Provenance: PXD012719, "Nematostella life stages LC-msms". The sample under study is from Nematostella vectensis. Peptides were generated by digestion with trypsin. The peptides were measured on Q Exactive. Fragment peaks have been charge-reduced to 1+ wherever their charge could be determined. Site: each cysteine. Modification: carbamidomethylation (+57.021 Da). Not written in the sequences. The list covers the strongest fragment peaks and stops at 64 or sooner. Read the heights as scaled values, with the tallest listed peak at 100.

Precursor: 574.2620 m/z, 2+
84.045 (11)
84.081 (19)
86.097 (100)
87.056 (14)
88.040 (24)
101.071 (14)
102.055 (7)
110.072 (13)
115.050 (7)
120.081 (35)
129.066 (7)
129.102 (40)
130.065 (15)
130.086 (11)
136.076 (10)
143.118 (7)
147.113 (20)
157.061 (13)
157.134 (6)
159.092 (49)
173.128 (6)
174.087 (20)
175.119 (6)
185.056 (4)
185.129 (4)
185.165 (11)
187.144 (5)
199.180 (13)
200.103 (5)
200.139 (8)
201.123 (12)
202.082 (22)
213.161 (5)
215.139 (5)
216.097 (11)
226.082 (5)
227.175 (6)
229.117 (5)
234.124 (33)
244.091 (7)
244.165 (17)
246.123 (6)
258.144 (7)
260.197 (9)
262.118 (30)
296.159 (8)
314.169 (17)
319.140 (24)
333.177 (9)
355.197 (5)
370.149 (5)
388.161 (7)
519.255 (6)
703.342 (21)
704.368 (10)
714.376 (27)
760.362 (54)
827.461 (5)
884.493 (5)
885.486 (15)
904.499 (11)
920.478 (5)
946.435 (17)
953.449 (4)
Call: NSWGPSWGEK [near certain, 99%]
Modified residues: none; Chemical formula: C52H70N14O16; Calculated mass: 1146.5094 Da; Mass error: +0.0 ppm; Share of listed intensity explained: 37%; Backbone bonds with an ion: 6 of 9; Protein match: Peptidase C1A papain C-terminal domain-containing protein (NEMVEDRAFT_v1g204928, A7S0K3); Residues: 243-252; Species: Nematostella vectensis; Observed mass: 1146.509 Da; Order not fixed by the main ion series: N1-S2, P5-S6, G8-E9
Ions assigned:
84.045 (11) "imm(E-H2O)"
84.081 (19) "imm(K-NH3)"
86.097 (100) "?"
87.056 (14) "a1"
88.040 (24) "?"
101.071 (14) "?"
102.055 (7) "imm(E)"
110.072 (13) "?"
115.050 (7) "?"
120.081 (35) "?"
129.066 (7) "?"
129.102 (40) "y1-H2O"
130.065 (15) "?"
130.086 (11) "y1-NH3"
136.076 (10) "?"
143.118 (7) "?"
147.113 (20) "y1"
157.061 (13) "?"
157.134 (6) "?"
159.092 (49) "imm(W)"
173.128 (6) "?"
174.087 (20) "a2"
175.119 (6) "?"
185.056 (4) "b2-NH3"
185.129 (4) "?"
185.165 (11) "?"
187.144 (5) "?"
199.180 (13) "?"
200.103 (5) "?"
200.139 (8) "?"
201.123 (12) "?"
202.082 (22) "b2"
213.161 (5) "?"
215.139 (5) "?"
216.097 (11) "?"
226.082 (5) "?"
227.175 (6) "?"
229.117 (5) "?"
234.124 (33) "?"
244.091 (7) "?"
244.165 (17) "?"
246.123 (6) "?"
258.144 (7) "y2-H2O"
260.197 (9) "?"
262.118 (30) "?"
296.159 (8) "?"
314.169 (17) "?"
319.140 (24) "?"
333.177 (9) "y3"
355.197 (5) "?"
370.149 (5) "b3-H2O"
388.161 (7) "b3"
519.255 (6) "y4"
703.342 (21) "y6"
704.368 (10) "?"
714.376 (27) "?"
760.362 (54) "y7"
827.461 (5) "?"
884.493 (5) "?"
885.486 (15) "?"
904.499 (11) "?"
920.478 (5) "?"
946.435 (17) "y8"
953.449 (4) "?"